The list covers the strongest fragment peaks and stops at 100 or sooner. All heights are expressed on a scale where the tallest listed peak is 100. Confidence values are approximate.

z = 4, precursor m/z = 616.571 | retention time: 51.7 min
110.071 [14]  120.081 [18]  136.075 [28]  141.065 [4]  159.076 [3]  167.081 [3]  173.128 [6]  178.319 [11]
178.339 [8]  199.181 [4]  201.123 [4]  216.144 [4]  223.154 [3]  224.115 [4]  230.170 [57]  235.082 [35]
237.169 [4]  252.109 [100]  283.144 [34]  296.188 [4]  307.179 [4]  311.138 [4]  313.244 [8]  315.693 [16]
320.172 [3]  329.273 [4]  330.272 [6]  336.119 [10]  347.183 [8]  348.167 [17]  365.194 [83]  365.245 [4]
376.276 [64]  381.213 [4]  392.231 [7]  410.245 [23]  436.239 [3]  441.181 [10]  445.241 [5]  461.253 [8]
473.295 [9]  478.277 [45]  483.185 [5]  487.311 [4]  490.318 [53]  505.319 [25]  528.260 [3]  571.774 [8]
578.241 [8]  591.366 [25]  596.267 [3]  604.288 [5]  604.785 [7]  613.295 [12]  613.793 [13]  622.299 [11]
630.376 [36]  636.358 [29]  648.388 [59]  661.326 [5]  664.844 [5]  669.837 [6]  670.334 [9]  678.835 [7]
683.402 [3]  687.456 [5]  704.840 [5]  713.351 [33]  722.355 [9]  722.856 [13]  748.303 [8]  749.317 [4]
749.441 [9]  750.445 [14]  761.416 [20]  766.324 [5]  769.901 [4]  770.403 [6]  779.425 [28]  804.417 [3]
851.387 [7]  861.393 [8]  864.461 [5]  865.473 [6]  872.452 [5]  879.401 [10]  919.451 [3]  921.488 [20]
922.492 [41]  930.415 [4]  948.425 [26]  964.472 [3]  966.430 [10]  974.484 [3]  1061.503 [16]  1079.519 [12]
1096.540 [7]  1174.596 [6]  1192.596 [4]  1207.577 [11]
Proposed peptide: NHILPPMDHSTISLQMGTNK[TMT6plex], probability 0.99
Mods: a TMT 6/10/11-plex tag on K20 | Intensity explained: 61% | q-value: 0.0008 | Stretches of unproven order: N1-H2, P5-H9, L14-Q15
Explained peaks: 110.071 is immonium H, 141.065 is internal GT-H2O, 159.076 is internal GT, 173.128 is internal IS-CO, 201.123 is internal IS, 224.115 is a2, 230.170 is cleaved tag, 235.082 is b2-NH3, 252.109 is b2, 296.188 is y3²⁺, 315.693 is y4-H2O²⁺, 347.183 is b3-H2O, 348.167 is b3-NH3, 365.194 is b3, 376.276 is y1, 381.213 is y5-H2O²⁺, 441.181 is internal PPMD, 445.241 is y6-H2O²⁺, 461.253 is b4-NH3, 473.295 is y2-NH3, 478.277 is b4, 490.318 is y2, 528.260 is b9²⁺, 571.774 is b10²⁺, 578.241 is internal PPMDH, 591.366 is y3, 613.295 is b11-H2O²⁺, 613.793 is b11-H2O²⁺+i, 622.299 is b11²⁺, 630.376 is y4-H2O, 648.388 is y4, 669.837 is b12-H2O²⁺, 670.334 is b12-H2O²⁺+i, 678.835 is b12²⁺, 713.351 is b13-H2O²⁺, 722.355 is b13²⁺, 722.856 is b13²⁺+i, 761.416 is y5-H2O, 779.425 is y5

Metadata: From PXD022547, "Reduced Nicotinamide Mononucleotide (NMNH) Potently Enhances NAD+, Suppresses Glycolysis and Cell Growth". Species: Homo sapiens. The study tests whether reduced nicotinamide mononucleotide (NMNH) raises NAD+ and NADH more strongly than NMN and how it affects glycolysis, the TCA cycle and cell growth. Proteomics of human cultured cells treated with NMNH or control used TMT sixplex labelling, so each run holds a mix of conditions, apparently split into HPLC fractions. Conditions of this sample: material: cultured cells. The proteins had been digested by trypsin. Data were collected with HCD fragmentation on Orbitrap Fusion Lumos.